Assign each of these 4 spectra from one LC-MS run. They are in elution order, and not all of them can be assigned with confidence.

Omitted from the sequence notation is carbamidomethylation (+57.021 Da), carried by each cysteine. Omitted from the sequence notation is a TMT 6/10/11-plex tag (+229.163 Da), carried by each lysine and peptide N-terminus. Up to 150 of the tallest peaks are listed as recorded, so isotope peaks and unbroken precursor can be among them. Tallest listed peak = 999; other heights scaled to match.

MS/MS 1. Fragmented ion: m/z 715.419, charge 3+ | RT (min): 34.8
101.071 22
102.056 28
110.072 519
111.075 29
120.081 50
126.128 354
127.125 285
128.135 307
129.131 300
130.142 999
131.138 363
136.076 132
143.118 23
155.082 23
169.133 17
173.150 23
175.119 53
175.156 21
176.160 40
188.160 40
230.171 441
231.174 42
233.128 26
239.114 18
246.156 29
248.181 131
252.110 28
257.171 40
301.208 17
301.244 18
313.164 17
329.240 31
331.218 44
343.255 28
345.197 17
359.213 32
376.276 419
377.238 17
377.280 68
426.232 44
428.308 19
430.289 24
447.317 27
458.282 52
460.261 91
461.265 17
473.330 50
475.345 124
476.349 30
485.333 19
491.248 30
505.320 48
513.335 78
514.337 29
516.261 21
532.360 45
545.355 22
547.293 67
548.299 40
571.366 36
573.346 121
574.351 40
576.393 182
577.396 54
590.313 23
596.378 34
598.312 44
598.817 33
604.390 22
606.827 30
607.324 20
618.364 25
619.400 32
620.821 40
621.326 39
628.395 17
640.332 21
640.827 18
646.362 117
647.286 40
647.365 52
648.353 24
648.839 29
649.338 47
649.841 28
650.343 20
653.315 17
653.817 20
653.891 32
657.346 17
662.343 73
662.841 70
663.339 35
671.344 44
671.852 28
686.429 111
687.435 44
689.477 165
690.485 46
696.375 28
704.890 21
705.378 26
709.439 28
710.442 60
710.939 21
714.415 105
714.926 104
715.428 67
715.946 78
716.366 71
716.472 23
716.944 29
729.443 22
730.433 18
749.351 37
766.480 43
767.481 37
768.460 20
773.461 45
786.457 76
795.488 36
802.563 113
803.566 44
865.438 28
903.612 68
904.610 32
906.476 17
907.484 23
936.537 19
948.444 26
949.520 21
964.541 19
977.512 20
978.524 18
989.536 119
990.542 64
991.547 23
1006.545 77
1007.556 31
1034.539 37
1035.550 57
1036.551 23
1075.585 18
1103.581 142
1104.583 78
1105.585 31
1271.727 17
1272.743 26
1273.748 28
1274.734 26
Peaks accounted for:
* 376.276 = y1
* 475.345 = y2
* 576.393 = y3
* 689.477 = y4
* 802.563 = y5
* 903.612 = y6
* 331.218 = b1
* 460.261 = b2
* 573.346 = b3
* 686.429 = b4
* 773.461 = b5
* 989.536 = b7
* 1103.581 = b8
* 620.821 = b9^2+
* 671.344 = b10^2+
* 662.343 = b10-H2O^2+
* 545.355 = a3
* 1075.585 = a8
* 239.114 = int HT
* 252.110 = int NH
* 102.056 = immonium E
* 110.072 = immonium H
* 230.171 = whole tag
* 126.128 = reporter ion
* 127.125 = reporter ion
* 128.135 = reporter ion
* 129.131 = reporter ion
* 130.142 = reporter ion
* 131.138 = reporter ion
* 111.075 = immonium H isotope
* 231.174 = whole tag isotope
* 377.280 = y1 isotope
* 461.265 = b2 isotope
* 476.349 = y2 isotope
* 574.351 = b3 isotope
* 577.396 = y3 isotope
* 621.326 = b9^2+ isotope
* 662.841 = b10-H2O^2+ isotope
* 663.339 = b10-H2O^2+ 2nd isotope
* 671.852 = b10^2+ isotope
* 687.435 = b4 isotope
* 690.485 = y4 isotope
* 803.566 = y5 isotope
* 904.610 = y6 isotope
* 990.542 = b7 isotope
* 991.547 = b7 2nd isotope
* 1104.583 = b8 isotope
* 1105.585 = b8 2nd isotope
Putative peptide: TEIISTDNHTLLTVK at M+1
ID confidence: firm
Competing matches: none in contention
Modifications: only the fixed ones
Formula: C89[13C]8H165N21[15N]2O30
Theoretical neutral mass: 2142.2302 Da
Protein match: Titin (TTN, Q8WZ42)
Species: Homo sapiens

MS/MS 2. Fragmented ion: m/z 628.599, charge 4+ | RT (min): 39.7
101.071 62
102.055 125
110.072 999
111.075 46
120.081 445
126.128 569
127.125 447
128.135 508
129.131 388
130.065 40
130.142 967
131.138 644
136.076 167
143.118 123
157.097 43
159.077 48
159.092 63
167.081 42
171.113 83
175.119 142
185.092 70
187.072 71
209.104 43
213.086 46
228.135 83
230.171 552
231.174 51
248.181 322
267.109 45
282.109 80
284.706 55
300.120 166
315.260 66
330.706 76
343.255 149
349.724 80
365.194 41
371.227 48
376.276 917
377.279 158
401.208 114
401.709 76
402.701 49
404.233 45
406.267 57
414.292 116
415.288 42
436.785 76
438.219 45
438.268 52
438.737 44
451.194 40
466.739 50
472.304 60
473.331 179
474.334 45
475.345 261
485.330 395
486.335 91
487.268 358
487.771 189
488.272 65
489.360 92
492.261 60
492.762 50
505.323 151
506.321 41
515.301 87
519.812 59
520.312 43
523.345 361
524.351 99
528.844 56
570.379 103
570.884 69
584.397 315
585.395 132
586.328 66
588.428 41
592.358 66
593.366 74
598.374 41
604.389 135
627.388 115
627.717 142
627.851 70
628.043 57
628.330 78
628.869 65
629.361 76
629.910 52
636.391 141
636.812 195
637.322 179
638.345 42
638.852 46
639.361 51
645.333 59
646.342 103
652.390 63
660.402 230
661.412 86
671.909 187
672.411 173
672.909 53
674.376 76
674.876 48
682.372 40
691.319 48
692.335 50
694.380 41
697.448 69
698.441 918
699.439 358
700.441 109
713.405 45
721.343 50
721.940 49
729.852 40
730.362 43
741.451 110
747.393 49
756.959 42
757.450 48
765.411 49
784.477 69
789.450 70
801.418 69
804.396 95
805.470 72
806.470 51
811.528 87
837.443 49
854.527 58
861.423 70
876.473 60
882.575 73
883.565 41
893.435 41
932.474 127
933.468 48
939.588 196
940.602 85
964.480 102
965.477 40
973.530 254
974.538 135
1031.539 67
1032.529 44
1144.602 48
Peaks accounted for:
* 376.276 = y1
* 523.345 = y2
* 660.402 = y3
* 330.706 = y3^2+
* 789.450 = y4
* 876.473 = y5
* 438.737 = y5^2+
* 973.530 = y6
* 487.268 = y6^2+
* 729.852 = y11^2+
* 343.255 = b1
* 414.292 = b2
* 485.330 = b3
* 584.397 = b4
* 698.441 = b5
* 811.528 = b6
* 882.575 = b7
* 939.588 = b8
* 692.335 = y10-H2O^2+
* 721.343 = y11-NH3^2+
* 315.260 = a1
* 143.118 = int AV-CO
* 157.097 = int PS-CO
* 159.077 = int GE-CO
* 167.081 = int PS-H2O
* 171.113 = int AV
* 185.092 = int PS
* 187.072 = int GE
* 213.086 = int DP
* 228.135 = int NL
* 267.109 = int EH
* 282.109 = int PSD-H2O
* 300.120 = int PSD
* 451.194 = int PSEH
* 102.055 = immonium E
* 110.072 = immonium H
* 120.081 = immonium F
* 230.171 = whole tag
* 126.128 = reporter ion
* 127.125 = reporter ion
* 128.135 = reporter ion
* 129.131 = reporter ion
* 130.142 = reporter ion
* 131.138 = reporter ion
* 111.075 = immonium H isotope
* 231.174 = whole tag isotope
* 377.279 = y1 isotope
* 486.335 = b3 isotope
* 487.771 = y6^2+ isotope
* 488.272 = y6^2+ 2nd isotope
* 524.351 = y2 isotope
* 585.395 = b4 isotope
* 699.439 = b5 isotope
* 700.441 = b5 2nd isotope
* 974.538 = y6 isotope
Putative peptide: IAAVNLAGIGEPSDPSEHFK at M+1
ID confidence: firm
Competing matches: none in contention
Modifications: only the fixed ones
Formula: C107[13C]8H182N26[15N]2O34
Theoretical neutral mass: 2509.3582 Da
Protein match: Myomesin-2 (MYOM2, P54296)
Species: Homo sapiens

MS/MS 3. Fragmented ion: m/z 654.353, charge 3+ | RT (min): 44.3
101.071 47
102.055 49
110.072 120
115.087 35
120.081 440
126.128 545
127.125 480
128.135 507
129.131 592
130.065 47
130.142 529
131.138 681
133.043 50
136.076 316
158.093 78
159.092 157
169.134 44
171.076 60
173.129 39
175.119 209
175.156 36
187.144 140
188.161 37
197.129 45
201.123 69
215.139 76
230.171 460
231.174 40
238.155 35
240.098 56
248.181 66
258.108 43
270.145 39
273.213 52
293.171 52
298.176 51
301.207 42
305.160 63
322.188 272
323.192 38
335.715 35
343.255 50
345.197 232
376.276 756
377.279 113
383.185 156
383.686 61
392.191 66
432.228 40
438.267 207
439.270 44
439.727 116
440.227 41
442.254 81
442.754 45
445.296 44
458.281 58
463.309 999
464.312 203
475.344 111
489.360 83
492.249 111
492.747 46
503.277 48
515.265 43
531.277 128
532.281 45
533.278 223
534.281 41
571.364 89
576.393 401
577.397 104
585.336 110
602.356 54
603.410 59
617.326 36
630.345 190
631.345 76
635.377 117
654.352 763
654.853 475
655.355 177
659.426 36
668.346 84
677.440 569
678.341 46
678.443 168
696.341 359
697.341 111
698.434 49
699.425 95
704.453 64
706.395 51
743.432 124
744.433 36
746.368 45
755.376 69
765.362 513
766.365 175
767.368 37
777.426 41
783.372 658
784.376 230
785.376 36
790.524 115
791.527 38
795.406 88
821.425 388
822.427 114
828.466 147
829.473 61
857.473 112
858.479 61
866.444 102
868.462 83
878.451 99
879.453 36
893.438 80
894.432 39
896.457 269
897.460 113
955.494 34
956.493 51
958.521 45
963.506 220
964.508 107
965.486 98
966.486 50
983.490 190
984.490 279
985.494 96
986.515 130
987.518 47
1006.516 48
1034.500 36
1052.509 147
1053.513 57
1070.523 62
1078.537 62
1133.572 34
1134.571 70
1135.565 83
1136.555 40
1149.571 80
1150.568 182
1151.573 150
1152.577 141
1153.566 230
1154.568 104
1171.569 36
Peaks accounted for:
* 175.119 = y1
* 617.326 = y5
* 746.368 = y6
* 893.438 = y7
* 1006.516 = y8
* 1134.571 = y10
* 301.207 = b1
* 438.267 = b2
* 585.336 = b3
* 293.171 = b3^2+
* 442.254 = b6^2+
* 158.093 = y1-NH3
* 821.425 = y14-H2O^2+
* 273.213 = a1
* 101.071 = immonium Q
* 102.055 = immonium E
* 110.072 = immonium H
* 120.081 = immonium F
* 230.171 = whole tag
* 126.128 = reporter ion
* 127.125 = reporter ion
* 128.135 = reporter ion
* 129.131 = reporter ion
* 130.142 = reporter ion
* 131.138 = reporter ion
* 231.174 = whole tag isotope
* 439.270 = b2 isotope
* 442.754 = b6^2+ isotope
* 1135.565 = y10 isotope
Putative peptide: AHFLQGALFEEELAR at M+1
ID confidence: fair
Competing matches: none in contention

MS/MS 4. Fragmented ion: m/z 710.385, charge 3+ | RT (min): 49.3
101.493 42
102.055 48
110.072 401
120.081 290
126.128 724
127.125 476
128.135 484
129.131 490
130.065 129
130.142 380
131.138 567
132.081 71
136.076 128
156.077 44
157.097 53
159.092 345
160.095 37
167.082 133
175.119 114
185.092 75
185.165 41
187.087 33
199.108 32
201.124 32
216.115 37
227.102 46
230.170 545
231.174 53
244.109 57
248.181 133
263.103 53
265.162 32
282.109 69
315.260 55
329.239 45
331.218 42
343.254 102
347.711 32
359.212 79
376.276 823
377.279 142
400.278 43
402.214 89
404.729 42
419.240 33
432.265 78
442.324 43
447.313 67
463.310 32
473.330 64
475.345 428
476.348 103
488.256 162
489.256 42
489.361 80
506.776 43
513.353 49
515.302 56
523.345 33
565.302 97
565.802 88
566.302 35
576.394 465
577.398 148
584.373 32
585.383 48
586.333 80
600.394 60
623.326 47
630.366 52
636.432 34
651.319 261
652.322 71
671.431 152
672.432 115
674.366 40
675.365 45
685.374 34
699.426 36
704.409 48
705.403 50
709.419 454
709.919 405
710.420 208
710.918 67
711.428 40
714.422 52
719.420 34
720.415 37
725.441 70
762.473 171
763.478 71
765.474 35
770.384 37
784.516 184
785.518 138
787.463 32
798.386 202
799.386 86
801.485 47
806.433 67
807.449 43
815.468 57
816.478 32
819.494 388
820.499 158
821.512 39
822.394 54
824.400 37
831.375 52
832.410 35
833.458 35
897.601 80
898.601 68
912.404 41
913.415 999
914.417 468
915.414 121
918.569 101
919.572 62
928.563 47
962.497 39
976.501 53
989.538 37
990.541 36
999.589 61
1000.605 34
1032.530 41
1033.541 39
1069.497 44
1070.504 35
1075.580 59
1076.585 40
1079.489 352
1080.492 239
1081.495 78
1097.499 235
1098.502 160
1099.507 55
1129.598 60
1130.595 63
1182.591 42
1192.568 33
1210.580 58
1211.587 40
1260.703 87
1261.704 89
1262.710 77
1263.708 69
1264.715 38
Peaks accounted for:
* 376.276 = y1
* 475.345 = y2
* 576.394 = y3
* 762.473 = y4
* 819.494 = y5
* 918.569 = y6
* 359.212 = b1
* 488.256 = b2
* 651.319 = b3
* 798.386 = b4
* 913.415 = b5
* 1097.499 = b7
* 1210.580 = b8
* 801.485 = y5-H2O
* 1079.489 = b7-H2O
* 1192.568 = b8-H2O
* 331.218 = a1
* 623.326 = a3
* 1182.591 = a8
* 157.097 = int VG
* 167.082 = int PS-H2O
* 185.092 = int PS
* 201.124 = int SI
* 216.115 = int GW-CO
* 244.109 = int GW
* 263.103 = int FD
* 102.055 = immonium E
* 120.081 = immonium F
* 136.076 = immonium Y
* 159.092 = immonium W
* 230.170 = whole tag
* 126.128 = reporter ion
* 127.125 = reporter ion
* 128.135 = reporter ion
* 129.131 = reporter ion
* 130.142 = reporter ion
* 131.138 = reporter ion
* 160.095 = immonium W isotope
* 231.174 = whole tag isotope
* 377.279 = y1 isotope
* 476.348 = y2 isotope
* 489.256 = b2 isotope
* 577.398 = y3 isotope
* 652.322 = b3 isotope
* 763.478 = y4 isotope
* 799.386 = b4 isotope
* 820.499 = y5 isotope
* 914.417 = b5 isotope
* 915.414 = b5 2nd isotope
* 919.572 = y6 isotope
* 1080.492 = b7-H2O isotope
* 1081.495 = b7-H2O 2nd isotope
* 1098.502 = b7 isotope
* 1099.507 = b7 2nd isotope
* 1211.587 = b8 isotope
Putative peptide: EEYFDPSIVGWTVK at M+1
ID confidence: firm
Competing matches: none in contention
Modifications: only the fixed ones
Formula: C95[13C]8H152N18[15N]2O28
Theoretical neutral mass: 2127.1294 Da
Protein match: Apolipoprotein B-100 (APOB, P04114)
Species: Homo sapiens

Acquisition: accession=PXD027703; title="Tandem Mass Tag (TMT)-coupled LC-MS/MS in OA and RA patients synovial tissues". Sampled organism(s): Homo sapiens. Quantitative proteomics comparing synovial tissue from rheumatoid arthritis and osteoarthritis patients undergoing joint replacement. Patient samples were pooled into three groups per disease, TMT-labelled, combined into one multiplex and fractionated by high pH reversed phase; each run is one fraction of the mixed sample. Sample conditions: run type: fraction series; material: synovial tissue; mixed groups: rheumatoid arthritis pools and osteoarthritis pools; extract: high pH reversed-phase peptide fraction. Cleavage enzyme: trypsin. Instrument: Q Exactive (fragmentation by HCD).